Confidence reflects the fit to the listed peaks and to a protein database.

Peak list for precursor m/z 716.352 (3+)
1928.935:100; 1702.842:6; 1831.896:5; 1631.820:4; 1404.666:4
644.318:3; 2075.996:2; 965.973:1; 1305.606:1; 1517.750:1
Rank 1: AFPEANIVRPSNMFGPEDR (prob. 90%)
Calculated mass: 2146.0266 Da
Bond coverage: 8 of 18
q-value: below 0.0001
Neutral mass: 2146.034 Da
Stretches of unproven order: A5-N6, R9-G15, P16-R19
Ion assignments:
| m/z | ion |
|---|---|
| 1305.606 | y11 |
| 1404.666 | y12 |
| 1517.750 | y13 |
| 1702.842 | y15 |
| 1831.896 | y16 |
| 1928.935 | y17 |
| 2075.996 | y18 |
| 1631.820 | b15 |

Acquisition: The biological source of the sample is Phytophthora nicotianae. Proteolytic enzyme: trypsin. The instrument used was timsTOF Pro.